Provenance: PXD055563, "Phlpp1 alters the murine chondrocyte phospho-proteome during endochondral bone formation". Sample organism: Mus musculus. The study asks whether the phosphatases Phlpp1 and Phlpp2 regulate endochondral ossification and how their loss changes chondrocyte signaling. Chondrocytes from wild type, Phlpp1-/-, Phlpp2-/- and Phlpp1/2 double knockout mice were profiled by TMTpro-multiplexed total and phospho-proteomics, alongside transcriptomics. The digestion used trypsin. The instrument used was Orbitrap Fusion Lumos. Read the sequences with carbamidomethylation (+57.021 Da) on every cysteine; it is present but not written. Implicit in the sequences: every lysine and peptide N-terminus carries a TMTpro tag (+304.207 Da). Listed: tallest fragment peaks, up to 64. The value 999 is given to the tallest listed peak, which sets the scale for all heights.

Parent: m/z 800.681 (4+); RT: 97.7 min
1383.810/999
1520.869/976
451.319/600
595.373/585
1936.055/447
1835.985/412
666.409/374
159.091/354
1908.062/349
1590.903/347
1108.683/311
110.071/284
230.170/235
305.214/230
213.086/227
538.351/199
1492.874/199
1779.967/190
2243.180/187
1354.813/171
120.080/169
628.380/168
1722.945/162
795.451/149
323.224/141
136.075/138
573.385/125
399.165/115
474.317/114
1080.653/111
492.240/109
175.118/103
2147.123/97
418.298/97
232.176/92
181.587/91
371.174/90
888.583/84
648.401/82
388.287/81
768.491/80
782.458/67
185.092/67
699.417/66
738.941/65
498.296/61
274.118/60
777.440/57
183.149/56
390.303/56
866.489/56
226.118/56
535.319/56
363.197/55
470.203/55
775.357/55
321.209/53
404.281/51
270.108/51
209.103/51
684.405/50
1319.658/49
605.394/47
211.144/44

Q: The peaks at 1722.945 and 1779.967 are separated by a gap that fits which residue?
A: For a gap of 57.022, the match is glycine (G), with residue mass 57.021.

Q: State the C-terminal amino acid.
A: Residue: lysine (K).

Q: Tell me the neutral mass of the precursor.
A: A neutral mass of 3198.695 Da follows from (m/z − 1.00728) × 4.

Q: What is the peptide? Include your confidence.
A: LKEEFQHAMGGVPDWAEAGSK
Confidence: very strong, 99%

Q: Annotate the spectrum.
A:
Imm-H: 110.07
Imm-F: 120.08
Imm-W: 159.09
int. PD-CO: 185.09
int. HA: 209.10
int. PD: 213.09
intact tag: 305.21
a1: 390.30
int. PDW: 399.17
b1: 418.30
y1: 451.32
int. PDWA: 470.20
y2: 538.35
y3: 595.37
b5(2+): 628.38
y4-H2O: 648.40
y4: 666.41
y5-H2O: 777.44
y5: 795.45
y6: 866.49
b4: 1108.68
b6: 1383.81
a7: 1492.87
b7: 1520.87
b9: 1722.95
b10: 1779.97
b12: 1936.06
Further peaks fit a co-eluting peptide: KDLDIFGLNPADESTR (3+), giving y1 175.12, y3 363.20, y4 492.24, y7 775.36, b4 1080.65, y12 1319.66, b12 1908.06